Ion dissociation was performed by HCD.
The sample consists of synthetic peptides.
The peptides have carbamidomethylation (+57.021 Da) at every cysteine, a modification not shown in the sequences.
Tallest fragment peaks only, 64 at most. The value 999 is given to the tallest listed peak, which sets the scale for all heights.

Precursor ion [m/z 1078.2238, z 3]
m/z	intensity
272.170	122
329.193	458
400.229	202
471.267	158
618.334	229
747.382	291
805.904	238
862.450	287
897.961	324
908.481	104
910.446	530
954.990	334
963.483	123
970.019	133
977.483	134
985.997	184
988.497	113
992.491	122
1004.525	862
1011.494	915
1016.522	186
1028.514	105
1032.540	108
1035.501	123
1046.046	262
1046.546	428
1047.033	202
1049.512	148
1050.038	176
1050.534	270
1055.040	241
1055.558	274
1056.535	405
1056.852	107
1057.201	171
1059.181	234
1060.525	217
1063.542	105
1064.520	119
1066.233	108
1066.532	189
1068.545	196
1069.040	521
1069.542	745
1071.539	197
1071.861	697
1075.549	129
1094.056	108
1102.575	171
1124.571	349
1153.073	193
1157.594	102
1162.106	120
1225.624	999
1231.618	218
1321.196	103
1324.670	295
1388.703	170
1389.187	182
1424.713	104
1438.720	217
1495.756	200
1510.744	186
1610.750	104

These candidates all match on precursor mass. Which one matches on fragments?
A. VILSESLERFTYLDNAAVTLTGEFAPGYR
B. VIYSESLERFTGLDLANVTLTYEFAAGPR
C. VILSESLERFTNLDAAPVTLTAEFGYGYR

Candidate B. Matched b and y ions per candidate: 2 for A, 22 for B and 1 for C.

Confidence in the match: 0.99
Fragment assignments: 272.17 y2, 329.19 y3, 400.23 y4, 471.27 y5, 618.33 y6, 747.38 y7, 805.90 b14^2, 862.45 b15^2, 897.96 b16^2, 910.45 y8, 954.99 b17^2, 1004.53 b18^2, 1011.49 y9, 1046.05 b19-H2O^2, 1046.55 b19-NH3^2, 1055.04 b19^2, 1060.53 b9-NH3, 1069.54 y20-H2O^2, 1102.58 b20-H2O^2, 1124.57 y10, 1162.11 b21^2, 1225.62 y11, 1321.20 y24^2, 1324.67 y12, 1438.72 y13, 1495.76 b13, 1510.74 y27^2